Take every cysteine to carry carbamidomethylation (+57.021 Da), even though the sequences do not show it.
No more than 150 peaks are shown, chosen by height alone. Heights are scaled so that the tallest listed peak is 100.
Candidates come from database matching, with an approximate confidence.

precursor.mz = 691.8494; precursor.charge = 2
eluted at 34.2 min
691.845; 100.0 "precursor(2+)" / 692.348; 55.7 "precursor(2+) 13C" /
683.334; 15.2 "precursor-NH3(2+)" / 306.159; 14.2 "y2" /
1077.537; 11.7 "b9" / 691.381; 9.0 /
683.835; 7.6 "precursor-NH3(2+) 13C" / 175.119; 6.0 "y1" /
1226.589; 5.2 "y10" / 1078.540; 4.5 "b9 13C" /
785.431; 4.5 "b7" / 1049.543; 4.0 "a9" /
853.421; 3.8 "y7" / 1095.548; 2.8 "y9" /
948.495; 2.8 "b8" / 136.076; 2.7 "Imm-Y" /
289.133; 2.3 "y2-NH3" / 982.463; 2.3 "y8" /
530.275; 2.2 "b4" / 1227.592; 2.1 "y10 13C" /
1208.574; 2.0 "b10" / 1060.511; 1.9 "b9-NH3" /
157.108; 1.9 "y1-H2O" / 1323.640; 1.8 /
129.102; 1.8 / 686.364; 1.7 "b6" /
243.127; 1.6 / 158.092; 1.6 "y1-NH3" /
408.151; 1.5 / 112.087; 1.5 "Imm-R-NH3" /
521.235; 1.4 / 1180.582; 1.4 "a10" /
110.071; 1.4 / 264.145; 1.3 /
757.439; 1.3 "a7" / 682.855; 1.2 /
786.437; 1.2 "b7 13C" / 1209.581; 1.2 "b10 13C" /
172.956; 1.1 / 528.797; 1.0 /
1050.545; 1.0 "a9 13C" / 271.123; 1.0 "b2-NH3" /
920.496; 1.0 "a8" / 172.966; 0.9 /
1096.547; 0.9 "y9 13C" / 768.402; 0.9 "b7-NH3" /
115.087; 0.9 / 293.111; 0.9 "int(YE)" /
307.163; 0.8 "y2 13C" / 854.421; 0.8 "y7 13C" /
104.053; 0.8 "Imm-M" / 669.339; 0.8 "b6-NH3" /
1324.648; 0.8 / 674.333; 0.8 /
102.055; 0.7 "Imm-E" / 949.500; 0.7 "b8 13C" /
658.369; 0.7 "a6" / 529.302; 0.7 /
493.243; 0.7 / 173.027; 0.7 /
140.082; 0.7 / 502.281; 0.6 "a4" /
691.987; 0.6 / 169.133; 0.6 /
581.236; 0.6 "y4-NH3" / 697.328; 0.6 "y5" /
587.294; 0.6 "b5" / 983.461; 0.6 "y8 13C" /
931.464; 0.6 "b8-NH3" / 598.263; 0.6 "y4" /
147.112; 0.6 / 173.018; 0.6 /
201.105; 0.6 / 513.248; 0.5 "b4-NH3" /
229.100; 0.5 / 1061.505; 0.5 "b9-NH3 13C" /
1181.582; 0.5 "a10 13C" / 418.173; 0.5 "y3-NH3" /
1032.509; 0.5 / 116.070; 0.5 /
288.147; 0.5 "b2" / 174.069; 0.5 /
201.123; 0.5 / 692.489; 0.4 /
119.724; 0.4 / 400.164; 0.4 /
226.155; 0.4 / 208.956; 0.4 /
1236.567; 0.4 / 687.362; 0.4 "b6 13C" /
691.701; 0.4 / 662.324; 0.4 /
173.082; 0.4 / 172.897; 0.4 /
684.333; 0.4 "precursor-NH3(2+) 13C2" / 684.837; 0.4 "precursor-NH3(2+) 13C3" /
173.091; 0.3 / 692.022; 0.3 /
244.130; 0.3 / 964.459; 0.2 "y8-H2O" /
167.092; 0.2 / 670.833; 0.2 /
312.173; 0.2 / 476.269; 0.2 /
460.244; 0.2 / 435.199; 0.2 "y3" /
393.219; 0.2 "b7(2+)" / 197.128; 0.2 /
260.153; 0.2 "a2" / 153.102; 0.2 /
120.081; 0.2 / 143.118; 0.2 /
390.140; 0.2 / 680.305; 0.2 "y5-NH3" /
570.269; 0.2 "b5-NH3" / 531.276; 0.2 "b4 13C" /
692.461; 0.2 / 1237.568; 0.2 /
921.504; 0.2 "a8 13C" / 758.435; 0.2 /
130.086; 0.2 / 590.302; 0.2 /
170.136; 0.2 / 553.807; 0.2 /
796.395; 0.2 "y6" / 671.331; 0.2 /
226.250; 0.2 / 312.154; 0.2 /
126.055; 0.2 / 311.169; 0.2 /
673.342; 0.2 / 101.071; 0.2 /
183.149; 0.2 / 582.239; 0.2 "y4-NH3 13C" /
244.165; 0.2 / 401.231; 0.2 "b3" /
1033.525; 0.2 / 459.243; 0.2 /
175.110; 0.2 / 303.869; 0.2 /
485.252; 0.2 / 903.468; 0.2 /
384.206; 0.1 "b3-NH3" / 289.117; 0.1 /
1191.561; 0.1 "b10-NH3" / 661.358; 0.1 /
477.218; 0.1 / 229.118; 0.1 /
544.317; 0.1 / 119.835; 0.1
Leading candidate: RMIEGVVYEMR, 0.99
Chemical formula: C59H99N17O17S2
Monoisotopic mass: 1381.6846 Da
Error: -0.3 ppm
Bonds covered: 10 of 10
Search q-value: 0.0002
From protein: Myosin-binding protein C, cardiac-type (MYBPC3, Q14896)
Location: 835-845
Observed mass: 1381.684 Da
Residues the ladder does not order: none

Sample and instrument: The sample comes from Homo sapiens. Sample conditions: material: right atrium biopsy; clinical group: mitral valve regurgitation; fraction: 1. Peptides were produced with trypsin as the protease. The fragmentation method was HCD, and the measurements were made on Q Exactive.